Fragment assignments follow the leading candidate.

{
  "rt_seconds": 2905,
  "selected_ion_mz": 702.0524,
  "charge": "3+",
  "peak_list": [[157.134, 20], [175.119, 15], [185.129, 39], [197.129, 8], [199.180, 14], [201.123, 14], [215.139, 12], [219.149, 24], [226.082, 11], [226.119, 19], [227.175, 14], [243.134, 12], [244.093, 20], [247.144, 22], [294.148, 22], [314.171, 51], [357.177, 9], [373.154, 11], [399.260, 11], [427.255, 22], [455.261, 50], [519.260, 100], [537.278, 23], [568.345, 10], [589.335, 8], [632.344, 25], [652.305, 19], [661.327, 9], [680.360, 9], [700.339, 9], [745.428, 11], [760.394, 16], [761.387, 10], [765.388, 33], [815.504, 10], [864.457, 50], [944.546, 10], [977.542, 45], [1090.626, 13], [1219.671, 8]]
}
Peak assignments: a2 219.149, b2 247.144, y2 294.148, int(NEI) 357.177, int(PQM[+15.9949]) 373.154, y4-CH4SO 455.261, y4 519.260, y5-CH4SO 568.345, b5 589.335, y5 632.344, b12++ 680.360, y6 745.428, b7 815.504, b8 944.546
Leading candidate: VFVKDIIETANEIIPQM[+15.9949]K
Certainty: 0.90
Modified residues: oxidation on M17
Formula: C95H158N22O29S
Theoretical neutral mass: 2103.1286 Da
Error: +3.2 ppm
Backbone bonds with an ion: 8 of 17
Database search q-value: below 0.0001
Protein: 2',3'-cyclic-nucleotide 2'-phosphodiesterase/3'-nucleotidase (cpdB, B6ELP1)
Protein positions: 209-226
Species: Aliivibrio salmonicida
Neutral mass: 2103.135 Da
Stretches of unproven order: V1-F2, V3-D5, T9-E12, P15-Q16, M17-K18

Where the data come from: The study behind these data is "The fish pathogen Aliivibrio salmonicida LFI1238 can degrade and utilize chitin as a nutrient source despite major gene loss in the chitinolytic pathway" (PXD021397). Sample: Aliivibrio salmonicida LFI1238. Sample details: strain: LFI1238; medium: minimal medium with 1% beta-chitin as sole carbon source; time: mid-exponential phase. The digest was prepared with trypsin. Fragmentation was carried out by HCD, with Q Exactive as the instrument.